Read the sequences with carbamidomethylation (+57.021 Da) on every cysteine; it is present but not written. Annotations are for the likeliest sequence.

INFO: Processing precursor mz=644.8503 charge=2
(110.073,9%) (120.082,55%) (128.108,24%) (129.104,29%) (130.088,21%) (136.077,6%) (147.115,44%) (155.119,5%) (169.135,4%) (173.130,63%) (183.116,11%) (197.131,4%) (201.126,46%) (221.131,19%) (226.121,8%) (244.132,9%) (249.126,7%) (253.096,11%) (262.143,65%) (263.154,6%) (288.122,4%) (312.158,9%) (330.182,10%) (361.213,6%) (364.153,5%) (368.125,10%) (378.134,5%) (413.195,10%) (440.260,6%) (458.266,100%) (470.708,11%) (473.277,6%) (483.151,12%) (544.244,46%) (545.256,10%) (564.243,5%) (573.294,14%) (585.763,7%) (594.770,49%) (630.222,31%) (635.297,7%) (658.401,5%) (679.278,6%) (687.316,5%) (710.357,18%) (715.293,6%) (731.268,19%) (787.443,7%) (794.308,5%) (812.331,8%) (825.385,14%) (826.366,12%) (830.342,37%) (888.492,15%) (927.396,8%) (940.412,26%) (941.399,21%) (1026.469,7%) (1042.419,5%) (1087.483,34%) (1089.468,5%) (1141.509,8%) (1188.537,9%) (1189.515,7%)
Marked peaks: y5 (658.401), y6 +E (787.443), y7 +T (888.492), b3 +ESA (288.122)
First choice: ESALTELEQLR
Posterior probability: 50%

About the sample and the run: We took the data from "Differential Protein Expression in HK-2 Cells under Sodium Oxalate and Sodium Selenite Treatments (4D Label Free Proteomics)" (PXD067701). Organism: Homo sapiens. Experimental condition: strain: HK-2; material: cells. enzyme=trypsin. Instrument = Q Exactive; fragmentation = HCD.